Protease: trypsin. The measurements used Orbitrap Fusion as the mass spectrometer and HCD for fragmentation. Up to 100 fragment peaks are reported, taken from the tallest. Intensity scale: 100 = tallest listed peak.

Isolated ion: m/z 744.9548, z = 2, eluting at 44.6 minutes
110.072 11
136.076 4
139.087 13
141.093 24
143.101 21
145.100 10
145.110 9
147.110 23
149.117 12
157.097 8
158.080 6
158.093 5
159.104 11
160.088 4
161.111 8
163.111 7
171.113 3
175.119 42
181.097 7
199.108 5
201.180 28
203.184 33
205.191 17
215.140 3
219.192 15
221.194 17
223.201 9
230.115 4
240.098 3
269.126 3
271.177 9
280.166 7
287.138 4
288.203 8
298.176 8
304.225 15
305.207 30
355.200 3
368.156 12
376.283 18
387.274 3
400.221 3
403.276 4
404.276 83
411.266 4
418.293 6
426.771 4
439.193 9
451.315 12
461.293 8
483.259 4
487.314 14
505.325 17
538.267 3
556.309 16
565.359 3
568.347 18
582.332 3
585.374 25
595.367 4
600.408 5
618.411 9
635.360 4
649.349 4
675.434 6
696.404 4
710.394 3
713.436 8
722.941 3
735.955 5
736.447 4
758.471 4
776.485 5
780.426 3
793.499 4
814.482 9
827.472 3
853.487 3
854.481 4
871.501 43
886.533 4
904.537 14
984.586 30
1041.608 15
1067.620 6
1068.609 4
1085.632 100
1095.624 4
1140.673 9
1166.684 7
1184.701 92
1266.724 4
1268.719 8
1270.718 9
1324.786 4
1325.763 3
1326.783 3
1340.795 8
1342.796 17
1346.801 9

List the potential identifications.
[iTRAQ8plex]-VTLGTQPTVLR
Probability correct: 0.99

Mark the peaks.
y1-NH3 = 158.093 | internal LG = 171.113 | y1 = 175.119 | internal PT-H2O = 181.097 | internal PT = 199.108 | internal TL = 215.140 | internal TQ = 230.115 | internal GTQ-H2O = 269.126 | y2-NH3 = 271.177 | internal PTV-H2O = 280.166 | internal GTQ = 287.138 | y2 = 288.203 | internal PTV = 298.176 | a1 = 376.283 | y3 = 387.274 | internal LGTQ = 400.221 | b1 = 404.276 | b2-H2O = 487.314 | b2 = 505.325 | y5-NH3 = 568.347 | y5 = 585.374 | b3-H2O = 600.408 | b3 = 618.411 | b4 = 675.434 | y6-NH3 = 696.404 | y6 = 713.436 | prec-H2O++ = 735.955 | prec-NH3++ = 736.447 | b5-H2O = 758.471 | b5 = 776.485 | y7 = 814.482 | y8-H2O = 853.487 | y8-NH3 = 854.481 | y8 = 871.501 | b6-H2O = 886.533 | b6 = 904.537 | y9 = 984.586 | y10-H2O = 1067.620 | y10-NH3 = 1068.609 | y10 = 1085.632 | b9-NH3 = 1184.701

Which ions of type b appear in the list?
b1, b2, b3, b4, b5 and b6.